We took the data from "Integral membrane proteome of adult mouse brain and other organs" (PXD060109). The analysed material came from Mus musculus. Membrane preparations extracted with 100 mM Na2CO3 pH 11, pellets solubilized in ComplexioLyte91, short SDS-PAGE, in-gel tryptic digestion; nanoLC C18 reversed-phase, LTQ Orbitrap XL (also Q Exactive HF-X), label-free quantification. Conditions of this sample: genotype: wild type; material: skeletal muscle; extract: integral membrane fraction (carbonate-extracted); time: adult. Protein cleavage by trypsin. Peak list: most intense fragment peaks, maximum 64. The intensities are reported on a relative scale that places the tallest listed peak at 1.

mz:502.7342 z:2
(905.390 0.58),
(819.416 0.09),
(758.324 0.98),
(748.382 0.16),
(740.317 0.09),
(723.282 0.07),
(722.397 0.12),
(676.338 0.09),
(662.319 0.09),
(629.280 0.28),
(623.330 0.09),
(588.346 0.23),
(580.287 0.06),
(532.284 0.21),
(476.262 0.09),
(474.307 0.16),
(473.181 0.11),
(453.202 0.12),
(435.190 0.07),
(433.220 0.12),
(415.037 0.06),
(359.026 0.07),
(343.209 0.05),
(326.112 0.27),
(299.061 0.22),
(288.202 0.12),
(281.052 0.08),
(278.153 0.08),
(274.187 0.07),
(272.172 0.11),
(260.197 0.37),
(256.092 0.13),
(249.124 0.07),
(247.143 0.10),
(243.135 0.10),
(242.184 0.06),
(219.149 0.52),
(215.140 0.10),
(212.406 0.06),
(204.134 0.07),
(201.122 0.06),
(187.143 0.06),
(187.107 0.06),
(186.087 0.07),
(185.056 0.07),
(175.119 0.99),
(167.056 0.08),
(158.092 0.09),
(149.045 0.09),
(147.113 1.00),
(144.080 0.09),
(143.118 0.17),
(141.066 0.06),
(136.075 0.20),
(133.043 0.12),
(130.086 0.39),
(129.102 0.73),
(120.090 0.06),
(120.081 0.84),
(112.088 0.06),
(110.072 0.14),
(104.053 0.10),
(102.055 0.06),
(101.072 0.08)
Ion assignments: 175.119 (y1 +R), 326.112 (y2 +C(triox)), 473.181 (y3 +F), 629.280 (y4 +R), 758.324 (y5 +E), 905.390 (y6 +F), 453.202 (y6++), 247.143 (b2 +VF), 532.284 (b4 +ER), 158.092 (y1-NH3), 740.317 (y5-H2O), 219.149 (a2), 433.220 (internal FER), 580.287 (internal FERF), 102.055 (immonium E), 112.088 (immonium R-NH3), 120.081 (immonium F)
Candidate: VFERFC(triox)R (90%)
PTMs: trioxidation on C6; Chemical formula: C43H65N13O13S; Mass error: -0.7 ppm; Share of listed intensity explained: 45%; Measured neutral mass: 1003.454 Da; Residues whose order the peaks leave open: none